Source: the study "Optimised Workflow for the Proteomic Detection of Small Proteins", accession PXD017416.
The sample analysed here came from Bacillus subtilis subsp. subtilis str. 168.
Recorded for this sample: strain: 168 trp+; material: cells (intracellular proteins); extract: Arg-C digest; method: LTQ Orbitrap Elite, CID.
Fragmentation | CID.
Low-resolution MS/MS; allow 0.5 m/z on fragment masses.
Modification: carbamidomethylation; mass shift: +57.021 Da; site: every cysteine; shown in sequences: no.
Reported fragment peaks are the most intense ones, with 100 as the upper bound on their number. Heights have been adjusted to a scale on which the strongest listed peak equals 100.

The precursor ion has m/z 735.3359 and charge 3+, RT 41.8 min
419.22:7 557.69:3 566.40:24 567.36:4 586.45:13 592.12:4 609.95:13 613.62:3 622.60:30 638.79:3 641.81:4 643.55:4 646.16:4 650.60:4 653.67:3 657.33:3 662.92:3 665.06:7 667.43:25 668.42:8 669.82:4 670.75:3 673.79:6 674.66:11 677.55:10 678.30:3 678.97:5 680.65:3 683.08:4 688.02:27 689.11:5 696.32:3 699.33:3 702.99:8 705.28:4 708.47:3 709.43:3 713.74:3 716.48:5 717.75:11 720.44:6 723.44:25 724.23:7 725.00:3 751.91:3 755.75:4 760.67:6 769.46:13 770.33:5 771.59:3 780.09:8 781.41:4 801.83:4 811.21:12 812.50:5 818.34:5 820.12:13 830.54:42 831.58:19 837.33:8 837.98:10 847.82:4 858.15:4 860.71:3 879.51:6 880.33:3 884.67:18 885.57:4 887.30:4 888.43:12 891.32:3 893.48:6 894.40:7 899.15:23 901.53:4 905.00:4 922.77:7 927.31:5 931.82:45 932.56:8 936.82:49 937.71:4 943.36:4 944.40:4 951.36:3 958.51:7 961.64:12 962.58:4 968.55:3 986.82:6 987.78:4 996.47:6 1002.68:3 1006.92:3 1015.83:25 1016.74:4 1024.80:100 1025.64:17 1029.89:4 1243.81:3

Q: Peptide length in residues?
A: Number of residues: 19.

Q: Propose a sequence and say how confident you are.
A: GVGESTDIVQKEMYTFEDR
Posterior probability: 0.99
Also possible: none close

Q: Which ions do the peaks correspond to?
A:
y3	419.22
y4	566.40
y4 isotope	567.36
y9(2+)	609.95
b12(2+)	622.60
y5	667.43
y5 isotope	668.42
b13(2+)	688.02
y11(2+)	723.44
b14(2+)	769.46
y12(2+)	780.09
b15-18(2+)	811.21
b15(2+)	820.12
y6	830.54
y6 isotope	831.58
y13(2+)	837.33
b16-18(2+)	884.67
y15(2+)	931.82
y7	961.64
y7 isotope	962.58
b18(2+) or y17-18(2+)	1015.83
y17(2+)	1024.80
b12	1243.81

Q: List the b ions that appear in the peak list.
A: b12, b13, b14 and b15.

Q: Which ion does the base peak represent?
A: The signal at m/z 1024.80 is annotated y17(2+): the last 17 residues (GESTDIVQKEMYTFEDR), charge 2+.

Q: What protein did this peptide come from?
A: Histidine--tRNA ligase (hisS, O32039), residues 53 to 71.